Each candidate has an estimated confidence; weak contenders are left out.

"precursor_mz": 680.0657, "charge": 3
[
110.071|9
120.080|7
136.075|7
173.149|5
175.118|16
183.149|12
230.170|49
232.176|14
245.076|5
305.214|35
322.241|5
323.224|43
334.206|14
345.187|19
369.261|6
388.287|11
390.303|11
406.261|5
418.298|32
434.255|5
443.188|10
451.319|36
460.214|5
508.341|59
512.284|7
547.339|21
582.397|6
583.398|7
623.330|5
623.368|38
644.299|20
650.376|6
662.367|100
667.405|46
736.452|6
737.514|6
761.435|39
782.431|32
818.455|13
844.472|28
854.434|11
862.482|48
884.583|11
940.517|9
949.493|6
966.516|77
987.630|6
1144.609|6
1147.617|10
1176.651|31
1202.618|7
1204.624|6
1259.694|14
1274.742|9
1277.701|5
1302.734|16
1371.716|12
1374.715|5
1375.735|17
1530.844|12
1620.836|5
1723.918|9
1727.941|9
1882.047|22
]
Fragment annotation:
120.08 Imm-F
305.21 tag ion
369.26 b1^2
451.32 y1
508.34 y2
512.28 y7^2
623.37 y3
736.45 y4
737.51 b1
884.58 b2
987.63 a3
1274.74 a6
1302.73 b6
1530.84 b8
Proposed sequence: [TMTpro]-K[TMTpro]FMGTELN[Deamidated]GK[TMTpro]
Probability correct: 99%
Alternatives: none
Modifications: a TMTpro tag on the N-terminus, a TMTpro tag on K1, deamidation on N8 and a TMTpro tag on K10 | Calculated monoisotopic mass: 2037.1750 Da | Error: +0.1 ppm | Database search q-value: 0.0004 | Order not shown by the fragments: G4-E6

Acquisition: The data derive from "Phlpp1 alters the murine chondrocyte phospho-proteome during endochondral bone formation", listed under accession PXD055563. Species sampled: Mus musculus. Experimental condition: material: chondrocytes; extract: total protein (unenriched); fraction: 03. The digesting enzyme was trypsin. The instrument was Orbitrap Fusion Lumos.